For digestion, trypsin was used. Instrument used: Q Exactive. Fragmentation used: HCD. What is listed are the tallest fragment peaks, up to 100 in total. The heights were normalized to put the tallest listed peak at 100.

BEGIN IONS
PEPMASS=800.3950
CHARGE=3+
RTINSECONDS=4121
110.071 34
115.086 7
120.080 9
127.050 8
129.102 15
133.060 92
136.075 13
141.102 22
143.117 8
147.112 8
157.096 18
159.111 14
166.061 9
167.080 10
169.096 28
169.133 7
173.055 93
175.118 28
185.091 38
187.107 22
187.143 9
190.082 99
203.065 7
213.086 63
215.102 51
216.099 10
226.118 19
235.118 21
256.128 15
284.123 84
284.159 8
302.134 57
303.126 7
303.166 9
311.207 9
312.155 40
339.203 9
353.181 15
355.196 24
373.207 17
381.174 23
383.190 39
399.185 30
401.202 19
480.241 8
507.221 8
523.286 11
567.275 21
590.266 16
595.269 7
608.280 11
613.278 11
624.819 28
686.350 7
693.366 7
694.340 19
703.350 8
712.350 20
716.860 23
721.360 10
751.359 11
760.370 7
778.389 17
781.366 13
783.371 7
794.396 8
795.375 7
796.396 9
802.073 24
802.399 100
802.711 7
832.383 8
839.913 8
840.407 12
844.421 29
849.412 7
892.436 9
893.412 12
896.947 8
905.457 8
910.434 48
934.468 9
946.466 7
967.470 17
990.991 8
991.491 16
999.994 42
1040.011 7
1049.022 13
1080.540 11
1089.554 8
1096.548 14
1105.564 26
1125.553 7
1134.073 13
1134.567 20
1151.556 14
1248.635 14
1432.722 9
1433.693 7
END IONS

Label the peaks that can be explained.
190.08	y2
173.06	y2-NH3
133.06	y1
284.12	b3-H2O
213.09	PD internal
302.13	b3
215.10	b2
910.43	y9
999.99	y21++
312.16	VPD internal
383.19	b4-H2O
185.09	SP internal
110.07	H immonium
399.19	DSVP internal
844.42	y18++
169.10	PA internal
624.82	y13++
1105.56	b23++
355.20	VSPA internal
716.86	y15++
187.11	a2
141.10	PA-CO internal
235.12	PH internal
567.28	PDVSPA internal
712.35	b7
1134.57	b24++ isotope
401.20	b4
226.12	PAG internal
694.34	b7-H2O
157.10	SP-CO internal
373.21	a4
967.47	b10
991.49	y21-H2O++ isotope
256.13	SPA internal
353.18	SPAP internal
1151.56	b12
1096.55	b23-H2O++
1049.02	b22++
1134.07	b24++
781.37	b8-H2O
893.41	y9-NH3
1080.54	y11
523.29	PSPAGI internal
608.28	PHGSQT internal
613.28	b6
216.10	SQ internal
167.08	SP-H2O internal
339.20	PAGI internal
1432.72	y15
934.47	b20++
303.17	y3
480.24	b5-H2O
284.16	SVP internal
794.40	parent-H2O+++
990.99	y21-H2O++
1040.01	b22-H2O++
203.07	DS internal
595.27	b6-H2O
1125.55	b24-NH3++
795.38	y8-H2O

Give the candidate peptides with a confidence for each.
1. VDSVPDVSPAPSPAGIPHGSQTIGN - 0.99